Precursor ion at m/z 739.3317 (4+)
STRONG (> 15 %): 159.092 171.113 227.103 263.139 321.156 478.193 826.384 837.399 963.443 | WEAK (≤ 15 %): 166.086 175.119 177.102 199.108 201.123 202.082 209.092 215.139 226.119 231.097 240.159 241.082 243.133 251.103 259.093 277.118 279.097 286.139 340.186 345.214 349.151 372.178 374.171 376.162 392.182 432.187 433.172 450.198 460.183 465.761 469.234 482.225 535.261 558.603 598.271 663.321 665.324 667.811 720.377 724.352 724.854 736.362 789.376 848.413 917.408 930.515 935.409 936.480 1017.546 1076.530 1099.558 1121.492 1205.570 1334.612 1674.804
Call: GLDYENKDWC(cam)PELEELHYQAAW(diox)R (high)
Modified residues: carbamidomethylation on C10 and dioxidation on W22 | Formula: C131H184N34O43S | Precursor mass error: -0.0 ppm | Share of listed intensity explained: 40% | Backbone bonds with an ion: 14 of 22 | Taxon: Homo sapiens | Observed mass: 2953.298 Da
Ions assigned:
- 837.399: y13++
- 826.384: y6
- 963.443: y7
- 171.113: b2
- 159.092: imm W
- 663.321: y5
- 175.119: y1
- 286.139: b3
- 724.854: y11++ isotope
- 724.352: y11++
- 1205.570: y9
- 482.225: y7++
- 1076.530: y8
- 935.409: b8
- 535.261: y4
- 340.186: int(PEL)
- 1334.612: y10
- 558.603: y13+++
- 917.408: y14++
- 1121.492: b9
- 392.182: int(LDY)
- 376.162: y2-NH3
- 598.271: int(PELEE)
- 667.811: y10++
- 372.178: int(ELE)

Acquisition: Material from Homo sapiens was analysed. Sample details: material: purified recombinant MRN complex with ATM and DNA; strain: Expi293F (expression host); treatment: BS3 crosslinking with 80 bp dsDNA, ATP and ATM; extract: in-gel trypsin digest. Protease for the digest: trypsin. For these measurements the instrument was Orbitrap Exploris 480. Processing: isotope clusters collapsed and converted to charge 1; other peaks left as measured.